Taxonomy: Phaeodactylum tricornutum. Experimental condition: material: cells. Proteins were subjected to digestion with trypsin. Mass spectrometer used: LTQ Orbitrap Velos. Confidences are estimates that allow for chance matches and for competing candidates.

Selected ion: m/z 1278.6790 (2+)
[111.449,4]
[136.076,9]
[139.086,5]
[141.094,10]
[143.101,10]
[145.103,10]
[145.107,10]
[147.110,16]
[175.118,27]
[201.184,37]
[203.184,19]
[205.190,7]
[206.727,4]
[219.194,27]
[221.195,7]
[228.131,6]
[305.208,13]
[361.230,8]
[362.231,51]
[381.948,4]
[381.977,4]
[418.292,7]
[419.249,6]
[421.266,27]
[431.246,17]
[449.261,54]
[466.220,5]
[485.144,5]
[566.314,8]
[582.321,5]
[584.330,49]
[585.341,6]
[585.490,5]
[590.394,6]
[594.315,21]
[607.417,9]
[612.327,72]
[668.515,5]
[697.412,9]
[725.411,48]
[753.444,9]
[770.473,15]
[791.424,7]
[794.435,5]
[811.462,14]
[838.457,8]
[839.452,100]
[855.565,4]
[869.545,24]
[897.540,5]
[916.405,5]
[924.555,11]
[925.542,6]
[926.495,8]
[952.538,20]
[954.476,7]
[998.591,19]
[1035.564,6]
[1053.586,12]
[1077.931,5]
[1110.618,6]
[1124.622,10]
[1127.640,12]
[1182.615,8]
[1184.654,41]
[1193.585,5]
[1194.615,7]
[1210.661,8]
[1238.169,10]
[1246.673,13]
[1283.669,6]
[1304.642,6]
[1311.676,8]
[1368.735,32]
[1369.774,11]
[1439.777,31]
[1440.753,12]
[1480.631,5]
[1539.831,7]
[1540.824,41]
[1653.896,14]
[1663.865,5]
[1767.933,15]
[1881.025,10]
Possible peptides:
  [+304.2054]-GSYLNITAGTM[+15.9949]EEVYK[+304.2054]R, confident
Calculated monoisotopic mass: 2555.3515 Da
Precursor error: -3.1 ppm
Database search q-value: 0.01
From protein: Ribulose bisphosphate carboxylase large chain (rbcL, Q9TK52)
Protein's organism: Phaeodactylum tricornutum
Observed mass: 2555.343 Da
Matched peaks: 839.452 [b5]; 612.327 [b3]; 449.261 [b2]; 362.231 [b1]; 584.330 [a3]; 725.411 [b4]; 1540.824 [y11-CH4SO]; 1368.735 [y9-CH4SO]; 1439.777 [y10-CH4SO]; 175.118 [y1]; 421.266 [a2]; 869.545 [y4]; 594.315 [b3-H2O]; 952.538 [b6]; 998.591 [y5]; 770.473 [y3]; 811.462 [a5]; 1653.896 [y12-CH4SO]; 1246.673 [p-CH4SO^2]; 1127.640 [y6]; 1053.586 [b7]; 1124.622 [b8]; 1881.025 [y14-CH4SO]; 136.076 [imm(Y)]; 607.417 [y2]; 697.412 [a4]; 1210.661 [y7-CH4SO]; 1182.615 [b16-H2O^2]; 1035.564 [b7-H2O]; 590.394 [y2-NH3]